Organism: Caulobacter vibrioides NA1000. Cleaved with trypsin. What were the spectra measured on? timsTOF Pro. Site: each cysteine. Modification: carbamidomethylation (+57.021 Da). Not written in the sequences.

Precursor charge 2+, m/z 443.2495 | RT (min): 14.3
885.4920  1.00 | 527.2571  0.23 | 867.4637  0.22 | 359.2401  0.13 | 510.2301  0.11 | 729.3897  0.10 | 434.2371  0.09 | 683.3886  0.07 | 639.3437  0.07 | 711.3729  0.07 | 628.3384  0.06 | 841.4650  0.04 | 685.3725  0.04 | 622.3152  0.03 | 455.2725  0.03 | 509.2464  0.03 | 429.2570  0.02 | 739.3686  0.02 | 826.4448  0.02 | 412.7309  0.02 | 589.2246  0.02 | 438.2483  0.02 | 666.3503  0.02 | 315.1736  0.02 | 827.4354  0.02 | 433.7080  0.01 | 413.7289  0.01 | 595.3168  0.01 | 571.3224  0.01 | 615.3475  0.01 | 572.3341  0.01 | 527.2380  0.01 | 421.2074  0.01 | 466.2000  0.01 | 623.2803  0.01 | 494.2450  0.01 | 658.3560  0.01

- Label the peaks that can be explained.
  359.2401 = y3, 571.3224 = y5, 628.3384 = y6, 729.3897 = y7, 315.1736 = b3, 527.2571 = b5, 711.3729 = b7, 509.2464 = b5-H2O, 510.2301 = b5-NH3, 434.2371 = precursor-H2O²⁺, 885.4920 = precursor

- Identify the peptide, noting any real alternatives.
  {"RTGPDLAR": "near certain"}

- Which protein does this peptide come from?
  Cytochrome cbb3 oxidase, cytochrome c subunit ccoO (ccoO, A0A0H3C6N3), residues 107 to 114.

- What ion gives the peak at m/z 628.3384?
  The ion y6 accounts for m/z 628.3384: the last 6 residues (GPDLAR), charge 1+.

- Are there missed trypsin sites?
  Yes: after R1 (1 in all).